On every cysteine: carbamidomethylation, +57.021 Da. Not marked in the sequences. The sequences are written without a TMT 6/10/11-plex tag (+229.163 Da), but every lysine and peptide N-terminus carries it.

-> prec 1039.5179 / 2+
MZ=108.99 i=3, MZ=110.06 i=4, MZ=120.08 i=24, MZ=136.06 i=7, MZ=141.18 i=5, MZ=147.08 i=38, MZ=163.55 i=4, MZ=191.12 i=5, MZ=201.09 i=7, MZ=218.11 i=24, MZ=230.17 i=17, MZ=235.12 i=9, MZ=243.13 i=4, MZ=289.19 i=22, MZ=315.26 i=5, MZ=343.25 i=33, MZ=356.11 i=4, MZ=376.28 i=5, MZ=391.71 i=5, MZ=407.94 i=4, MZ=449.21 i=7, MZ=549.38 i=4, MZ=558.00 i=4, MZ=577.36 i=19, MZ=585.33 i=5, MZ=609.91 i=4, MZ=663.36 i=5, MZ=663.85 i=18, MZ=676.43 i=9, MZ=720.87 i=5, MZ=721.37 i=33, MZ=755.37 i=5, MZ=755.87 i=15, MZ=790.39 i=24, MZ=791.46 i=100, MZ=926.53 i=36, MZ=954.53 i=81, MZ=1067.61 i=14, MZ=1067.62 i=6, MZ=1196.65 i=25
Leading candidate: LPHVDYIEEDSSVFAQ
Est. probability: 99%
Mods: only the fixed ones; Mass error: +0.3 ppm; Intensity explained: 72%; Cleavages seen: 11 of 15; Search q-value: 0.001; Protein match: Proprotein convertase subtilisin/kexin type 9 (PCSK9, Q8NBP7); Protein's organism: Homo sapiens; Precursor neutral mass: 2077.021 Da; Cleavage: one end was not made by the enzyme; Order not fixed by the main ion series: P2-H3, S11-F14
Ion assignments:
  120.08 imm F
  147.08 y1
  201.09 y2-NH3
  218.11 y2
  230.17 tag ion
  235.12 internal PH
  243.13 internal IE
  315.26 a1
  343.25 b1
  449.21 internal PHVD
  577.36 b3
  663.36 b9^2
  676.43 b4
  720.87 b10^2
  755.37 b11-H2O^2
  791.46 b5
  926.53 a6
  954.53 b6
  1067.61 b7
  1196.65 b8

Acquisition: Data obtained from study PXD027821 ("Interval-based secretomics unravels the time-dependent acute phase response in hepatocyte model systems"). The sample is from Homo sapiens. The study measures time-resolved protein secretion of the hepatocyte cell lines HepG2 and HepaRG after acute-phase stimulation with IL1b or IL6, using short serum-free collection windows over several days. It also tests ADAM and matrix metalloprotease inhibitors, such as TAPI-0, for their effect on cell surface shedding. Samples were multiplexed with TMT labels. Sample details: material: secretome (cell culture supernatant). Digested with trypsin. The mass spectrometer used for acquisition was Q Exactive.